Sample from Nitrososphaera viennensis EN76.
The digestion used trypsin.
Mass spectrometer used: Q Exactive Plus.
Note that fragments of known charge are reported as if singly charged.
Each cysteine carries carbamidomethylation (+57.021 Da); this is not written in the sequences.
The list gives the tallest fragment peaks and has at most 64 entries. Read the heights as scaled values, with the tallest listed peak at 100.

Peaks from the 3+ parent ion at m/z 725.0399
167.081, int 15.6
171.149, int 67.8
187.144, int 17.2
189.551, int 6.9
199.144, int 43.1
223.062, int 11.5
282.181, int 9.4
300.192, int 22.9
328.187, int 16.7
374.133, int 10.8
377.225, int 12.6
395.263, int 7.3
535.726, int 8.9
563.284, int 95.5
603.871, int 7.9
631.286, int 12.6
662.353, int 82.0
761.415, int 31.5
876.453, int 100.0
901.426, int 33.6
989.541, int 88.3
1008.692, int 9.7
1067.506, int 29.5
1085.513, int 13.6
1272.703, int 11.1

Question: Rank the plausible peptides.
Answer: {"VVTIDGNSDPSVLDVVGEMVK": "very strong, 99%"}

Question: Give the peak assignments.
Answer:
876.45,y8
563.28,y5
989.54,y9
662.35,y6
171.15,a2
199.14,b2
901.43,b9
761.42,y7
1067.51,b11-H2O
300.19,b3
328.19,int(VLD)
1085.51,b11
377.23,y3
1272.70,y12
374.13,int(DGNS)
282.18,b3-H2O
395.26,b4-H2O

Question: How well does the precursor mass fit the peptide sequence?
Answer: Error -0.2 ppm vs. calculated m/z 725.0401.

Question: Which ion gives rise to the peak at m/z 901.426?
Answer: The peak at m/z 901.426 is the ion b9, which here means the first 9 residues (VVTIDGNSD), charge 1+.